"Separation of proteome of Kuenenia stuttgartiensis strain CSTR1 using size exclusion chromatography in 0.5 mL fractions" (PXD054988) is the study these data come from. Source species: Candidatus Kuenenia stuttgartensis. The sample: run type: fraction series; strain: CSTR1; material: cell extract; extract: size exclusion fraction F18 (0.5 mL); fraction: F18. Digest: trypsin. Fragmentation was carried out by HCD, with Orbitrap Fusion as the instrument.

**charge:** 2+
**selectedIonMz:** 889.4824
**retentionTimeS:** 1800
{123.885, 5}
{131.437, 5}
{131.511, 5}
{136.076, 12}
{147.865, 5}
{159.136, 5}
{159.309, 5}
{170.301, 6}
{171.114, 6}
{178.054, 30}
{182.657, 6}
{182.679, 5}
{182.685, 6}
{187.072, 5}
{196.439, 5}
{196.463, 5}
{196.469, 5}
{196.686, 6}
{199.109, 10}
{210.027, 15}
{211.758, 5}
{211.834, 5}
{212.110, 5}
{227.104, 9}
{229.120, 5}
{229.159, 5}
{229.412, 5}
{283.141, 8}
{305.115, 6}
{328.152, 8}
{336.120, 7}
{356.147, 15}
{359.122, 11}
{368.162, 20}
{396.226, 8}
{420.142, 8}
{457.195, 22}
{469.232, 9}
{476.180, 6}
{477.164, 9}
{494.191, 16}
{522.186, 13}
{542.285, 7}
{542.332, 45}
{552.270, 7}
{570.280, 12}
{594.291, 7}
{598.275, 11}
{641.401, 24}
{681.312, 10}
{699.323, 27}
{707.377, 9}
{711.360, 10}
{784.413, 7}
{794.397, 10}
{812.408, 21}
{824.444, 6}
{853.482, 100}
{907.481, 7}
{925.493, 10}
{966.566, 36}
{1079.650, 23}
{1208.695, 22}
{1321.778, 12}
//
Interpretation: TPEELELLPDVPNAIK
P(correct): 99%
Mods: none; Molecular formula: C80H132N18O27; Bonds covered: 9 of 15; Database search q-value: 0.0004; Protein: Putative mannose-1-phosphate guanylyltransferase (KsCSTR_34960, Q1Q6W7); Protein's organism: Kuenenia stuttgartiensis; Observed mass: 1776.950 Da; Order taken from the database: T1-P2, P9-D10, P12-K16
Labelled peaks:
853.482,y(8)
542.332,y(5)
966.566,y(9)
699.323,b(6)
641.401,y(6)
1079.650,y(10)
1208.695,y(11)
457.195,b(4)
812.408,b(7)
356.147,int PEE
1321.778,y(12)
570.280,b(5)
598.275,int PEELE
794.397,b(7)-H2O
711.360,int PEELEL
199.109,b(2)
925.493,b(8)
681.312,b(6)-H2O
469.232,int PEEL
227.104,int PE
396.226,int PNAI
328.152,b(3)
283.141,int PNA
907.481,b(8)-H2O
542.285,a(5)
552.270,b(5)-H2O
784.413,a(7)
594.291,int PDVPNA
171.114,a(2)